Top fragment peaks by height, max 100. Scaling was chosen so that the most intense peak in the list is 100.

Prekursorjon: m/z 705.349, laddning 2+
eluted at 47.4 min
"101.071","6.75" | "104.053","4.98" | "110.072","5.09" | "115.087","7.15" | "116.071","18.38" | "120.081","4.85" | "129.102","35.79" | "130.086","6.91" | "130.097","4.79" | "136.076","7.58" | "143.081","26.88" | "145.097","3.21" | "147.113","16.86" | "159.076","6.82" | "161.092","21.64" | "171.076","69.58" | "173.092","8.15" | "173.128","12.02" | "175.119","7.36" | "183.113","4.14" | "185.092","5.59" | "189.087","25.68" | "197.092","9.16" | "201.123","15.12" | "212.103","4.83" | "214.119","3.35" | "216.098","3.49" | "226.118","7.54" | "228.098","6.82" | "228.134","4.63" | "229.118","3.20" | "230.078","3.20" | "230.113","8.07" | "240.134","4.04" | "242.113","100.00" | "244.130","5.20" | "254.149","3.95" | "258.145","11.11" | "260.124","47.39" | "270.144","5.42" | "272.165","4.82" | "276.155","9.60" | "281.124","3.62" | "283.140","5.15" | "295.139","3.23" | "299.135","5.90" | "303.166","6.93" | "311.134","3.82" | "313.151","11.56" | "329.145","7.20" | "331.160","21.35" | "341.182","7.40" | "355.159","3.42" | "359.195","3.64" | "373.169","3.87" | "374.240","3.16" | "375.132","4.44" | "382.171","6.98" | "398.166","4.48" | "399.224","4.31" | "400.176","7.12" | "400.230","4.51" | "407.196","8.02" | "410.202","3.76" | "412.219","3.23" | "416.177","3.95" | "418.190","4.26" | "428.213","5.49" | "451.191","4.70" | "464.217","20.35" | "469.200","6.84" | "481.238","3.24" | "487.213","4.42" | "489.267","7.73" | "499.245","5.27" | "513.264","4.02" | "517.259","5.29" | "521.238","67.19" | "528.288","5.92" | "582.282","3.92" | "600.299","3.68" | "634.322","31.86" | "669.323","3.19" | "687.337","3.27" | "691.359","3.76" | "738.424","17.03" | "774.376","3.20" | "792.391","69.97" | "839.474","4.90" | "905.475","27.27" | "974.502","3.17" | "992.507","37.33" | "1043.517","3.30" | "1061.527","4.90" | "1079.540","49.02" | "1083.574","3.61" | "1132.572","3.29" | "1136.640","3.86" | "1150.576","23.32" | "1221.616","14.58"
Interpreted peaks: 147.113 (y1 +K), 276.155 (y2 +E), 407.196 (y3 +M), 464.217 (y4 +G), 521.238 (y5 +G), 634.322 (y6 +I), 792.391 (y8 +SA), 905.475 (y9 +L), 992.507 (y10 +S), 1079.540 (y11 +S), 1150.576 (y12 +A), 1221.616 (y13 +A), 189.087 (b2 +ST), 260.124 (b3 +A), 331.160 (b4 +A), 418.190 (b5 +S), 129.102 (y1-18), 130.086 (y1-17), 258.145 (y2-18), 774.376 (y8-18), 974.502 (y10-18), 1061.527 (y11-18), 1132.572 (y12-18), 171.076 (b2-18), 242.113 (b3-18), 313.151 (b4-18), 487.213 (b6-18), 600.299 (b7-18), 161.092 (a2), 303.166 (a4), 115.087 (internal-AA-28), 143.081 (internal-AA), 145.097 (internal-TA-28), 159.076 (internal-AS), 173.092 (internal-TA), 173.128 (internal-SL-28), 183.113 (internal-SL-18), 201.123 (internal-SL), 212.103 (internal-AAS-18), 226.118 (internal-TAA-18), 228.134 (internal-IGG), 230.113 (internal-AAS), 244.130 (internal-TAA), 375.132 (internal-GGME), 104.053 (imm. M)
Match: STAASSLSAIGGMEK
Confidence: high
Lower-ranked matches: -
Backbone bonds with an ion: 12 of 14 | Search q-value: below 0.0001 | From protein: Integrator complex subunit 12 (IntS12, Q9VBB3) | Position in protein: 275-289 | Species: Drosophila melanogaster | Neutral mass: 1408.683 Da | Order not fixed by the main ion series: S1-T2, S8-A9

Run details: Material from Drosophila melanogaster was analysed. enzyme=trypsin. The peptide ions were fragmented by HCD; the mass spectrometer was Q Exactive.